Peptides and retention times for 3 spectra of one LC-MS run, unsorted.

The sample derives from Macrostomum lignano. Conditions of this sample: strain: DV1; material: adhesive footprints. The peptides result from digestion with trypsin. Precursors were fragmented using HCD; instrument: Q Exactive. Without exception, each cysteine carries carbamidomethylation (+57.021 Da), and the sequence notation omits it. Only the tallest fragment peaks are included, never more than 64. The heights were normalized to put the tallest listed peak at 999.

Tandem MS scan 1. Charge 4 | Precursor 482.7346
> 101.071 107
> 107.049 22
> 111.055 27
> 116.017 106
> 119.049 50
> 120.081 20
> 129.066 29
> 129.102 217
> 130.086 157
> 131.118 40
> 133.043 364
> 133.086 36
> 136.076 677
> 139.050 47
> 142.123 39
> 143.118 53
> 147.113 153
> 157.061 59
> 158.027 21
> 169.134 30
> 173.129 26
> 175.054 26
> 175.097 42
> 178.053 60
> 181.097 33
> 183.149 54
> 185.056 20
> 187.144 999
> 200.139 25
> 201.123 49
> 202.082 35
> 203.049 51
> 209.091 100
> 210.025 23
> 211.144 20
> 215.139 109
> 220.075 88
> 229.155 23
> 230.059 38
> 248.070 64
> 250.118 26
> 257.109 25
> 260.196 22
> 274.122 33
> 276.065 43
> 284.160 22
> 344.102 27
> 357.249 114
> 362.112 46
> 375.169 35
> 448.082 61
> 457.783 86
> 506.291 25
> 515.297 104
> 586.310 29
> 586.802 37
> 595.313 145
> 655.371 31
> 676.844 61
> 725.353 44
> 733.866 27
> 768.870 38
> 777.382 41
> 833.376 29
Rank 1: TLCSNYCDLCRKPLK [very high]
Annotation: 187.144 is a2, 136.076 is immonium Y, 133.043 is immonium C(cam), 129.102 is y1-H2O, 130.086 is y1-NH3, 147.113 is y1, 595.313 is y9++, 357.249 is y3, 215.139 is b2, 515.297 is y8++, 220.075 is internal-CS-CO, 457.783 is y7++, 248.070 is internal-CS, 676.844 is y10++, 183.149 is internal-PL-CO, 362.112 is internal-CSN, 725.353 is y11-NH3++, 276.065 is internal-CD, 777.382 is y12++, 230.059 is internal-CS-H2O, 768.870 is y12-NH3++, 586.802 is y9-NH3++, 375.169 is b3, 202.082 is internal-SN, 274.122 is internal-LC, 586.310 is y9-H2O++, 733.866 is y11++, 344.102 is internal-CSN-H2O, 506.291 is y8-H2O++, 260.196 is y2, 211.144 is internal-PL
Elution time: 26.5 minutes

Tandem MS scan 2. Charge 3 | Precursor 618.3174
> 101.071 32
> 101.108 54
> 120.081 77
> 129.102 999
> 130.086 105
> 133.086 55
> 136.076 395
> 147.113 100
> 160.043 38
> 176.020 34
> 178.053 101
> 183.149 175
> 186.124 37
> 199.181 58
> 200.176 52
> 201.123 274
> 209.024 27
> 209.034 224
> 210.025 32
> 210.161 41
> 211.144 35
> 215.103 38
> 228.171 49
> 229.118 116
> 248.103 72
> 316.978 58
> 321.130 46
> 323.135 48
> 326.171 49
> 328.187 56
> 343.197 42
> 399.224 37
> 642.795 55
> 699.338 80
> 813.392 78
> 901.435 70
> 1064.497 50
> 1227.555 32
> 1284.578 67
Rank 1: KVDILGYYYRFCQK [very high]
Annotation: 129.102 is y1-H2O, 136.076 is immonium Y, 130.086 is y1-NH3, 147.113 is y1, 699.338 is y10++, 813.392 is y12++, 120.081 is immonium F, 901.435 is y6, 1284.578 is y9, 328.187 is internal-VDI, 642.795 is y9++, 101.108 is a1, 200.176 is a2, 1064.497 is y7, 228.171 is b2, 326.171 is b3-NH3, 343.197 is b3, 210.161 is b2-H2O, 399.224 is internal-DILG, 211.144 is b2-NH3, 1227.555 is y8, 101.071 is immonium Q
Elution time: 37.4 minutes

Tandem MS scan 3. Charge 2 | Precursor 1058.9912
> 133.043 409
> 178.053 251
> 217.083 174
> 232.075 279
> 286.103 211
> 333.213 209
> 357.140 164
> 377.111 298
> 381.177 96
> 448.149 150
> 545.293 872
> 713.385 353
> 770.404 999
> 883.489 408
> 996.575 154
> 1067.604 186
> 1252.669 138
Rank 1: SECACAWNAALLGPAPDSVK [very high]
Annotation: 770.404 is y8, 545.293 is y5, 133.043 is immonium C(cam), 883.489 is y9, 713.385 is y7, 377.111 is b3, 232.075 is internal-CA, 333.213 is y3, 1067.604 is y11, 217.083 is b2, 996.575 is y10, 448.149 is b4, 1252.669 is y13, 381.177 is internal-PAPD
Elution time: 37.7 minutes